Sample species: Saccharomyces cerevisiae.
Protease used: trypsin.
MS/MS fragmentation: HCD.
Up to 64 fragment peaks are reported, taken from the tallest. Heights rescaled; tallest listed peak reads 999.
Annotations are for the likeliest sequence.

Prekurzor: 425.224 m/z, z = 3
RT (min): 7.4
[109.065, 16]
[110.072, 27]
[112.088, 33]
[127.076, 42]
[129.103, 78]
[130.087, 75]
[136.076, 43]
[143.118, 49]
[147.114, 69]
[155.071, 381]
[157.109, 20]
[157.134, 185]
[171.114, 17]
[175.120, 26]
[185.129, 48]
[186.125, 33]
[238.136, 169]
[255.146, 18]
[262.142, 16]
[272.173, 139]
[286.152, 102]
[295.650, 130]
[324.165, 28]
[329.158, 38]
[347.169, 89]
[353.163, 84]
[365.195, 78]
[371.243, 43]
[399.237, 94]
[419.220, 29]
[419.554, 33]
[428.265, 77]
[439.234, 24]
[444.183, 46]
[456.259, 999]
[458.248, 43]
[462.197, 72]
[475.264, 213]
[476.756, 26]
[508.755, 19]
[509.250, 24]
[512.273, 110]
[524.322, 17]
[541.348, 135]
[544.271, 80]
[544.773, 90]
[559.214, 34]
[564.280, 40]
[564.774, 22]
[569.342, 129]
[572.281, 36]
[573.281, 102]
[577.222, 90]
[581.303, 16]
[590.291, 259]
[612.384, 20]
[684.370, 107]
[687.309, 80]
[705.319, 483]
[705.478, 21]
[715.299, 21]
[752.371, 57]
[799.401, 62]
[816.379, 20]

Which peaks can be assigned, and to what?
112.088 imm(R-NH3), 129.103 y1-H2O, 130.087 y1-NH3, 143.118 int LG-CO, 147.114 y1, 171.114 int LG, 238.136 y4(2+), 262.142 y2, 286.152 b2, 295.650 y5(2+), 329.158 int DGR, 353.163 y6(2+), 371.243 a3, 399.237 b3, 419.220 prec-H2O(3+), 419.554 prec-H2O(3+) iso1, 428.265 a4, 439.234 b4-NH3, 444.183 int DDGR, 456.259 b4, 475.264 y4, 541.348 a5, 564.280 b10(2+), 569.342 b5, 572.281 y5-H2O, 590.291 y5, 684.370 b6, 687.309 y6-H2O, 705.319 y6, 799.401 b7

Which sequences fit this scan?
1) RELGIDDGRDK	99%

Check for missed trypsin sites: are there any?
The missed-cleavage count is 2, with no cut after R1 and R9.

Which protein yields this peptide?
Lon protease homolog, mitochondrial (PIM1, P36775), residues 515 to 525.

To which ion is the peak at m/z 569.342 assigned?
m/z 569.342 is assigned as b5, that is, the first 5 residues (RELGI), charge 1+.